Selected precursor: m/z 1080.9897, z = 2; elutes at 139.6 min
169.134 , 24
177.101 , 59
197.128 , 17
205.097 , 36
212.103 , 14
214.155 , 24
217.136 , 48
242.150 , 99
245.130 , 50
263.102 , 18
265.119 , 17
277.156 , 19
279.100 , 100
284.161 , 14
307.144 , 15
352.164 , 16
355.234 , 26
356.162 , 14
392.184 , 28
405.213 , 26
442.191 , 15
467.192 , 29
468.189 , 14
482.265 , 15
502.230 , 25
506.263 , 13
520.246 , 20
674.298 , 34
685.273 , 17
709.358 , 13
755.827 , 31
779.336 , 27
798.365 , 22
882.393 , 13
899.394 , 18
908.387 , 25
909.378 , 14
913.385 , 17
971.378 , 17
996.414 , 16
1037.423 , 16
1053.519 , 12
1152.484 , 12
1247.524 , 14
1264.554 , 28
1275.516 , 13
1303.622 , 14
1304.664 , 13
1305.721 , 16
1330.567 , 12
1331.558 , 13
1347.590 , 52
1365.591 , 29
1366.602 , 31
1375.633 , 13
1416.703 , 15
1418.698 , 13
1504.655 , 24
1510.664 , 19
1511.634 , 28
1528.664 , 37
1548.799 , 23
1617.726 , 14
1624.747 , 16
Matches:
- GFFDPNTEENLTYLQLME (0.99)
Monoisotopic mass: 2159.9721 Da; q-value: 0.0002; Observed mass: 2159.965 Da
Interpreted peaks:
279.100 y2
177.101 a2
1347.590 b12-18
1528.664 b13
205.097 b2
1366.602 b12 M+1
467.192 b4
1365.591 b12
1511.634 b13-17
1264.554 b11
392.184 y3
779.336 b7
355.234 internal LQL
405.213 internal YLQ
908.387 b8
502.230 y4-18
520.246 y4
1510.664 b13-18
352.164 b3
1624.747 b14-17
1037.423 b9
442.191 internal PNTE
1247.524 b11-17
506.263 internal TYLQ

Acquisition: Origin (species): Cricetulus griseus. Sample conditions: strain: CHO-K1 (monoclonal antibody producing); material: cells; medium: SFM-II; treatment: temperature shift to 31 °C. Cleavage enzyme: trypsin. MS instrument: Orbitrap Eclipse | fragmentation: HCD.